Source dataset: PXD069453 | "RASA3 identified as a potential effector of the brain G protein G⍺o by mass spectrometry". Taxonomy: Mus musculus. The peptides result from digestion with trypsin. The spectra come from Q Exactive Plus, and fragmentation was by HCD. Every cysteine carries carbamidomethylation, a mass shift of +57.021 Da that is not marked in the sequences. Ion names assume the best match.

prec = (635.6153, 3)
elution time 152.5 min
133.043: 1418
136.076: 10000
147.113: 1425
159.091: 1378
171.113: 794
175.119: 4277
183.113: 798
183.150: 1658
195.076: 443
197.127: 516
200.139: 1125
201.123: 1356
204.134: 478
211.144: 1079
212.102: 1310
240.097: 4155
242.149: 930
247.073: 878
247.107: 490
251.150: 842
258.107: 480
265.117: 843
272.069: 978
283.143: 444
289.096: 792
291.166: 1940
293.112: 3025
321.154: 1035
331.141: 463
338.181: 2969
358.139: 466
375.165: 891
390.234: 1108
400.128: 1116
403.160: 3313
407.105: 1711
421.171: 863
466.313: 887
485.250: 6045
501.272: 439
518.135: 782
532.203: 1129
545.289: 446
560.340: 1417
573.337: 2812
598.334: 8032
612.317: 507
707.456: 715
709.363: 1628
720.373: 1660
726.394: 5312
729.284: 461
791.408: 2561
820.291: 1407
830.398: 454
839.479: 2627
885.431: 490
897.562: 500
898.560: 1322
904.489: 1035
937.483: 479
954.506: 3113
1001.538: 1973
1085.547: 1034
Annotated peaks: [(175.119, "y1 +R"), (338.181, "y2 +Y"), (485.250, "y3 +F"), (598.334, "y4 +L"), (726.394, "y5 +Q"), (839.479, "y6 +L"), (954.506, "y7 +D"), (1085.547, "y8 +M"), (240.097, "b2 +(-17.03)-QQ"), (403.160, "b3 +Y"), (532.203, "b4 +E"), (820.291, "b6 +QC"), (321.154, "y2-17"), (709.363, "y5-17"), (937.483, "y7-17"), (212.102, "a2"), (375.165, "a3"), (242.149, "int LQ"), (247.073, "int MD"), (258.107, "int EQ"), (265.117, "int YE-28"), (289.096, "int QC"), (293.112, "int YE"), (407.105, "int CMD"), (421.171, "int QYE"), (133.043, "imm C(cam)"), (136.076, "imm Y")]
Sequence: (-17.03)-QQYEQCMDLQLFYR
Estimated confidence: near certain
PTMs: cyclisation to pyroglutamate on the N-terminus
Formula: C84H121N21O26S2
Monoisotopic mass: 1903.8233 Da
Precursor mass error: +0.4 ppm
Cleavages seen: 11 of 13
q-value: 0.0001
Source protein: Spectrin alpha chain, non-erythrocytic 1 (Sptan1, P16546)
Taxon: Mus musculus
Precursor neutral mass: 1903.824 Da